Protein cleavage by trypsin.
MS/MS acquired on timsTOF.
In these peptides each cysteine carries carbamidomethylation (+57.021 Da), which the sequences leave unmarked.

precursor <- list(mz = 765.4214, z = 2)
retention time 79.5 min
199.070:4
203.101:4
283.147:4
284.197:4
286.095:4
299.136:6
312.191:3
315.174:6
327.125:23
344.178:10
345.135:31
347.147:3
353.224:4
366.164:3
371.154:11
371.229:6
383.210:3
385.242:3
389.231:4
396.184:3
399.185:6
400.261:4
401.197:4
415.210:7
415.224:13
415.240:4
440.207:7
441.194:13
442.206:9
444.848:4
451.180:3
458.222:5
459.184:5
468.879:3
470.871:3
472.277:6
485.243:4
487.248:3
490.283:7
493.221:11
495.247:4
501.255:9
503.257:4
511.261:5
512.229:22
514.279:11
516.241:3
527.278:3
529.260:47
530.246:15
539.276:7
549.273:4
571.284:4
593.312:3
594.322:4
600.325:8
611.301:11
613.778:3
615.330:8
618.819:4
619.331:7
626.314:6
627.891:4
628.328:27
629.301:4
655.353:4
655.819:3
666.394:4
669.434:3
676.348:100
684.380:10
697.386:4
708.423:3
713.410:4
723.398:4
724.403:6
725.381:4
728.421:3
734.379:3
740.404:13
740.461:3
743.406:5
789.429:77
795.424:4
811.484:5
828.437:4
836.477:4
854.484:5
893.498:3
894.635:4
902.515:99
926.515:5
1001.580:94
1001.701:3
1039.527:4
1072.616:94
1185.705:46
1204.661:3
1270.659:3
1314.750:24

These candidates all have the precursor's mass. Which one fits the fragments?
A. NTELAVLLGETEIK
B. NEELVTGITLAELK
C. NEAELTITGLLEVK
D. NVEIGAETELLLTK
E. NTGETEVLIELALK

Answer: A, NTELAVLLGETEIK. Match counts for b and y ions: 15 for A, 1 for B, 0 for C, 0 for D and 3 for E.

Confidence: secure
Interpreted peaks: y4 490.283 | y5 619.331 | y6 676.348 | y7 789.429 | y8 902.515 | y9 1001.580 | y10 1072.616 | y11 1185.705 | y12 1314.750 | b3 345.135 | b4 458.222 | b5 529.260 | b6 628.328 | b8 854.484 | b12 1270.659 | y3-18 371.229 | y4-18 472.277 | b2-17 199.070 | b3-18 327.125 | b4-18 440.207 | b4-17 441.194 | b5-17 512.229 | b6-17 611.301 | b7-18 723.398 | b8-18 836.477 | b9-18 893.498 | int LAV 284.197 | int TEL 344.178